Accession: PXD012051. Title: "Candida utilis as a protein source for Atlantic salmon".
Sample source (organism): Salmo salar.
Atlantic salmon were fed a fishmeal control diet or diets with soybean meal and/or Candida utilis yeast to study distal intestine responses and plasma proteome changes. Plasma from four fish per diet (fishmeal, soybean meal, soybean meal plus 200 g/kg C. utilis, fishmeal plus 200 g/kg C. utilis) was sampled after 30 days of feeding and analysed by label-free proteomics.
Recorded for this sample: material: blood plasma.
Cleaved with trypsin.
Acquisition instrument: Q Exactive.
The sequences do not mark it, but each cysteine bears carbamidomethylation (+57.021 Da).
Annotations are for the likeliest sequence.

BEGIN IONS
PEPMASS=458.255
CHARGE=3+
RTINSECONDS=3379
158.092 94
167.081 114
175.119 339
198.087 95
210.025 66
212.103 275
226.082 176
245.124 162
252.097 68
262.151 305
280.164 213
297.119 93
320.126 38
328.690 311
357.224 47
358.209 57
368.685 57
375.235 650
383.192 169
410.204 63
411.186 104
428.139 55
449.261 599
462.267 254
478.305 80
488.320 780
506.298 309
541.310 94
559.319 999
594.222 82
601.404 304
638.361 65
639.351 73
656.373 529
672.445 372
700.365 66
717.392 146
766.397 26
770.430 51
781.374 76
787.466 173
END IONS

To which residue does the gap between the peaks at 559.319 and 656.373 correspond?
Gap 97.054: proline (P), residue mass 97.053.

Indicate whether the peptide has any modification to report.
None.

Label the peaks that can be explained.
[(175.12, "y1"), (262.15, "y2"), (375.24, "y3"), (462.27, "y4"), (559.32, "y5"), (280.16, "y5^2+"), (656.37, "y6"), (328.69, "y6^2+"), (506.30, "b4"), (717.39, "b6"), (158.09, "y1-NH3"), (245.12, "y2-NH3"), (357.22, "y3-H2O"), (358.21, "y3-NH3"), (638.36, "y6-H2O"), (639.35, "y6-NH3"), (700.37, "b6-NH3"), (478.31, "a4"), (212.10, "internal PN")]

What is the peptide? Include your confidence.
KYTLPNPPSISR
Reliability: 99%
Competing matches: n/a